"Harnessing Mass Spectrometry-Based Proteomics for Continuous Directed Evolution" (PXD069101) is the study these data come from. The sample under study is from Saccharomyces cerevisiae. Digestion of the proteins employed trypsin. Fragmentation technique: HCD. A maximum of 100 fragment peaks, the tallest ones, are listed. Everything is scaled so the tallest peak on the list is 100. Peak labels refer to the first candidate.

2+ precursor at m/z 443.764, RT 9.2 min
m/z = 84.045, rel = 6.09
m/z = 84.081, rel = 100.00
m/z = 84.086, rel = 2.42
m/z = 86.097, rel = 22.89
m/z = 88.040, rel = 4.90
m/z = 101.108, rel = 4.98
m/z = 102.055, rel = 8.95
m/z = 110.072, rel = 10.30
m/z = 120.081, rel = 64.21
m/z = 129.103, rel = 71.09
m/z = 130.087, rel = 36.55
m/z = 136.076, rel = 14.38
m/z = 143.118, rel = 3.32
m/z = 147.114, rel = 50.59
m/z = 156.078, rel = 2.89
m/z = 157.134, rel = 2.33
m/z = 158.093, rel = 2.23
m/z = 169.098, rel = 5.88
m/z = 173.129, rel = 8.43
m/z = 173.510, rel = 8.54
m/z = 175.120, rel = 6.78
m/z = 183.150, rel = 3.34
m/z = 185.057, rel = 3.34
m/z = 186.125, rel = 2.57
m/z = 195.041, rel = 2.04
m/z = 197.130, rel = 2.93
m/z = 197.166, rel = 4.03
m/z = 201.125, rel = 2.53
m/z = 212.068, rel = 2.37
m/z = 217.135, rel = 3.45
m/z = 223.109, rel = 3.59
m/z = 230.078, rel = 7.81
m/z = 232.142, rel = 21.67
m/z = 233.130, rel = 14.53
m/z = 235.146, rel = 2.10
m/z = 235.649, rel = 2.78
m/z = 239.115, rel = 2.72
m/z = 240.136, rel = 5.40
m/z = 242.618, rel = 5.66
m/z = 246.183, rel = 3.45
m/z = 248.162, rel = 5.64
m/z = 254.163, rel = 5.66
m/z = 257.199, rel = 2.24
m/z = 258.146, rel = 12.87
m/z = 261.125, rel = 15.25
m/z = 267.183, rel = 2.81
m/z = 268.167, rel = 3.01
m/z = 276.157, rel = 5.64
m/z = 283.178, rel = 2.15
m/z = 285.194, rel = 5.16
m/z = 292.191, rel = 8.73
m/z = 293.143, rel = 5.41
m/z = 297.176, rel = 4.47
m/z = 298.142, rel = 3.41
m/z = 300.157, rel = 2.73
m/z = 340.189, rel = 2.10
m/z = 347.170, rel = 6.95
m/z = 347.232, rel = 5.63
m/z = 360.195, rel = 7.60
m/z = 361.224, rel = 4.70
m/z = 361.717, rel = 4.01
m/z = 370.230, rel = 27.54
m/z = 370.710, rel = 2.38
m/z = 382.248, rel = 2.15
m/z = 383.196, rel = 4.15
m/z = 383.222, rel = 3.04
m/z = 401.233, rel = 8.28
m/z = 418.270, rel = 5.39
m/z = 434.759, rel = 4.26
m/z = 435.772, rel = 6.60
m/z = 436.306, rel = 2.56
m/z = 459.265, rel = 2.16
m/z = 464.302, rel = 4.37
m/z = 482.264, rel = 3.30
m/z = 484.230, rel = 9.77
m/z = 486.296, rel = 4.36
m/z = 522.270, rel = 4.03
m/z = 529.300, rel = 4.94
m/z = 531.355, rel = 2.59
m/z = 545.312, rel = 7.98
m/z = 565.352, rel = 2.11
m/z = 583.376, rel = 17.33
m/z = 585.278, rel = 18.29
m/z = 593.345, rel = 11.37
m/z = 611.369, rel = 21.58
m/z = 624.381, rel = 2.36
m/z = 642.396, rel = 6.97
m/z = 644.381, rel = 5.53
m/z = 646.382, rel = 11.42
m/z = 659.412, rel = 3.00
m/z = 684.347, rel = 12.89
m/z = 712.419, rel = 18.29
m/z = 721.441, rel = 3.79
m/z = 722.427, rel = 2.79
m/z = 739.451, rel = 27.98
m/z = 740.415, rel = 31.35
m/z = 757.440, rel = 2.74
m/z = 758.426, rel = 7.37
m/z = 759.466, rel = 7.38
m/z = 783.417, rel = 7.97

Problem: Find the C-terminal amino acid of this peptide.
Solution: Lysine, written K.

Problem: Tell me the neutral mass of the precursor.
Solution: M = (m/z − 1.00728) × 2 = 885.513 Da.

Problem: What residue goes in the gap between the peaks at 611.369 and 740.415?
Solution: The residue mass of glutamate (E) is 129.043, which matches the gap of 129.046.

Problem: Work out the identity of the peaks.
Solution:
* 147.11 = y1 +K
* 276.16 = y2 +E
* 486.30 = y4 +PI
* 642.40 = y5 +R
* 739.45 = y6 +P
* 370.23 = y6++
* 401.23 = b3 +FPR
* 611.37 = b5 +PI
* 740.42 = b6 +E
* 370.71 = b6++
* 129.10 = y1-H2O
* 130.09 = y1-NH3
* 258.15 = y2-H2O
* 624.38 = y5-H2O
* 721.44 = y6-H2O
* 722.43 = y6-NH3
* 361.22 = y6-H2O++
* 361.72 = y6-NH3++
* 383.22 = b3-H2O
* 217.14 = a2
* 583.38 = a5
* 712.42 = a6
* 434.76 = parent-H2O++
* 340.19 = internal-PIE
* 464.30 = internal-PRPI
* 593.35 = internal-PRPIE
* 84.05 = imm E-H2O
* 84.08 = imm K-NH3
* 86.10 = imm L/I
* 101.11 = imm K
* 102.06 = imm E
* 120.08 = imm F

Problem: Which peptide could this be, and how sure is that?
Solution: FPRPIEK
ID confidence: 0.99
Likely also present: KIDAITVK (2+), giving y2 246.18, y3 347.23, y5 531.36, y6 646.38, y7 759.47